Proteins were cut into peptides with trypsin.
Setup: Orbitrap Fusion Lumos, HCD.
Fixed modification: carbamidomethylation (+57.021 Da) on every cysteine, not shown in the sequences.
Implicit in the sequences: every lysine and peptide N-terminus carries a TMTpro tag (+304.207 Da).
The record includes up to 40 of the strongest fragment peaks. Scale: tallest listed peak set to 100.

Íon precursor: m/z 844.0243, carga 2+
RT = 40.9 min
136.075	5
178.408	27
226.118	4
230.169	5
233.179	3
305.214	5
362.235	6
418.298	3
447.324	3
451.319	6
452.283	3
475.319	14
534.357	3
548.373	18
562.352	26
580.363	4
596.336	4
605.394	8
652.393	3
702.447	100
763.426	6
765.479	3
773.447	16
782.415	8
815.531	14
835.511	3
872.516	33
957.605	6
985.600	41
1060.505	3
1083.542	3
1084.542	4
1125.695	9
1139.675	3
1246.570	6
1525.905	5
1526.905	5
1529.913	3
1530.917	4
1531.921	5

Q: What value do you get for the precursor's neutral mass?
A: 1686.034 Da. Working: subtract the proton mass 1.00728 from the m/z, then multiply by 2.

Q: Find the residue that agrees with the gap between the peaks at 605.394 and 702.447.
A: The difference is 97.053, which corresponds to proline (P), residue mass 97.053.

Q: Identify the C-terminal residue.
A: It is lysine (K).

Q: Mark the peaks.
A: y1 +K 451.319 | y2 +P 548.373 | y3 +G 605.394 | y4 +P 702.447 | y5 +L 815.531 | y8 +PNV 1125.695 | b1 +G 362.235 | b2 +L 475.319 | b3 +S 562.352 | b5 +PN 773.447 | b6 +V 872.516 | b7 +L 985.600 | b9 +PG 1139.675 | a2 447.324 | a3 534.357 | a7 957.605 | precursor-NH3++ 835.511 | whole tag 305.214

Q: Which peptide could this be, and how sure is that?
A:
  GLSPNVLPGPK | 0.99